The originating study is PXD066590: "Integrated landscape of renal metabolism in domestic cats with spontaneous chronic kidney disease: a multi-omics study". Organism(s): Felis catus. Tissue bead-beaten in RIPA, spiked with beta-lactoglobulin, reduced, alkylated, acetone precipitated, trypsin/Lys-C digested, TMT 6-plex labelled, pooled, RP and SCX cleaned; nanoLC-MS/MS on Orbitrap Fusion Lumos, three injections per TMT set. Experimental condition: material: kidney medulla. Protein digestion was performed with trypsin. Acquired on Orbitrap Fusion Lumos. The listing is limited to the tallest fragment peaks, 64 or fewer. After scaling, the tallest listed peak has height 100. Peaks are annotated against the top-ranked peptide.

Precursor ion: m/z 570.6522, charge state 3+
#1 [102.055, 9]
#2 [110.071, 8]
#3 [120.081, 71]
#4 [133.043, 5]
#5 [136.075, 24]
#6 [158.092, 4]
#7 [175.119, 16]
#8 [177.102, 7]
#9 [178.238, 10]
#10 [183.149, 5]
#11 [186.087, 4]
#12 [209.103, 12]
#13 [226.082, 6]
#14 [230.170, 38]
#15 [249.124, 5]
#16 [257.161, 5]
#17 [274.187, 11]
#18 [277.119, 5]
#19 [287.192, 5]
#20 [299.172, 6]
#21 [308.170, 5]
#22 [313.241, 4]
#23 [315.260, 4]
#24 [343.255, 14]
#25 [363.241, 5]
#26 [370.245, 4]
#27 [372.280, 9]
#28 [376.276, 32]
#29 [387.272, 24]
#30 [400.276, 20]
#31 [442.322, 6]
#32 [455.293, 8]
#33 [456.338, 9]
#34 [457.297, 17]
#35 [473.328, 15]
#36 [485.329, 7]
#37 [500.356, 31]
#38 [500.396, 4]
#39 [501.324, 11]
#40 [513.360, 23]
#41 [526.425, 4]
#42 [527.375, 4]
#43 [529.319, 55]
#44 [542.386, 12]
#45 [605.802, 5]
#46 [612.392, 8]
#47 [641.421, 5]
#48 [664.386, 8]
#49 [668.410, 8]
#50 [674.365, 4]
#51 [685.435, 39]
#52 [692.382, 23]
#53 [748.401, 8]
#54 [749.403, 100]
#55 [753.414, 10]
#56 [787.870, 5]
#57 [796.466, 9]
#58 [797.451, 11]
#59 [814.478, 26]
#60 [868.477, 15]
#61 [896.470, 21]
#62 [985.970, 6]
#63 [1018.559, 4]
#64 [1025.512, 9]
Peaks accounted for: 102.055 imm(E), 120.081 imm(F), 136.075 imm(Y), 158.092 y1-NH3, 175.119 y1, 186.087 int. NA, 230.170 whole tag, 249.124 int. FQ(deam)-CO, 257.161 y2-NH3, 274.187 y2, 277.119 int. FQ(deam), 299.172 int. NAL, 315.260 a1, 343.255 b1, 370.245 y3-NH3, 372.280 a2, 387.272 y3, 400.276 b2, 500.356 y4, 501.324 a3, 529.319 b3, 664.386 a4, 668.410 y6-NH3, 674.365 b4-H2O, 685.435 y6, 692.382 b4, 749.403 b5, 797.451 y7-NH3, 814.478 y7, 868.477 a6, 896.470 b6, 1018.559 y9, 1025.512 b7
Potential peptides:
  (tmt)-LGEYGFQ(deam)NALLVR, 50%
  (tmt)-LGEYGFQ(deam)NALIVR, 50%
Neutral mass: 1708.935 Da